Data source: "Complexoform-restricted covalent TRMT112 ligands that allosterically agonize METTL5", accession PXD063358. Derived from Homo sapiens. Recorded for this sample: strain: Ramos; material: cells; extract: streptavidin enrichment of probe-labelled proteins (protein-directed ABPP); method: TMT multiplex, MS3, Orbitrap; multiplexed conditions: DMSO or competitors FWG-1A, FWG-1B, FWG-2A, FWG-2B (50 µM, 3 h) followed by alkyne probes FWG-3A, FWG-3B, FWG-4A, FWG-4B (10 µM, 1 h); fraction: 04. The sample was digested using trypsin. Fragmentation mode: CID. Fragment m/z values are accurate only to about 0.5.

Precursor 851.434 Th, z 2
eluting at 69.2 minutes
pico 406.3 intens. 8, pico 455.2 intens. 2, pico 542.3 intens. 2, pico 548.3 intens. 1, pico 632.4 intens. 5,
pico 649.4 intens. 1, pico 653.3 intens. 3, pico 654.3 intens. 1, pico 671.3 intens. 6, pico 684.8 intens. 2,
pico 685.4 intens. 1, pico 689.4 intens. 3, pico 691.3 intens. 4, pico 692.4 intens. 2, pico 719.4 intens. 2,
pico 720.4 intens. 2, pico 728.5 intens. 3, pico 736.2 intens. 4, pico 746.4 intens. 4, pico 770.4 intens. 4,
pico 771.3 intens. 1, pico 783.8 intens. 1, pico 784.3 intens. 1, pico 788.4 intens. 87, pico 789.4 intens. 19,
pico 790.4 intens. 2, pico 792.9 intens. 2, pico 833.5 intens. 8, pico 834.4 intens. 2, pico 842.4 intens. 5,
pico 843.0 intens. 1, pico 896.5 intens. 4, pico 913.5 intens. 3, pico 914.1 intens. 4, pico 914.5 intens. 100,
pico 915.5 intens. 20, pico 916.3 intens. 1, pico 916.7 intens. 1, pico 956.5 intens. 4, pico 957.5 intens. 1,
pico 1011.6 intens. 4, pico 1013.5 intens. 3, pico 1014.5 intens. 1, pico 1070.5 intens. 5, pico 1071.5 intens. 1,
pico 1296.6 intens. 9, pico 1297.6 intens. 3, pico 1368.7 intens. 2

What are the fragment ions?
691.3 [y6], 788.4 [y7], 956.5 [y9], 1013.5 [y10], 1070.5 [y11], 1296.6 [y13], 406.3 [b1], 632.4 [b3], 689.4 [b4], 746.4 [b5], 914.5 [b7], 1011.6 [b8], 1368.7 [b11], 770.4 [y7-18], 671.3 [b4-18], 728.5 [b5-18], 896.5 [b7-18], 771.3 [y7-18 isotope], 789.4 [y7 isotope], 915.5 [b7 isotope], 957.5 [y9 isotope], 1014.5 [y10 isotope], 1071.5 [y11 isotope], 1297.6 [y13 isotope]

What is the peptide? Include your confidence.
(tmtpro)-TPEGGPAPPPYSEV
Estimated confidence: very high, 99%
Also possible: n/a

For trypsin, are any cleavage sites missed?
None present.

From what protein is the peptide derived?
Lysosomal-associated transmembrane protein 5 (LAPTM5, Q13571), residues 249 to 262.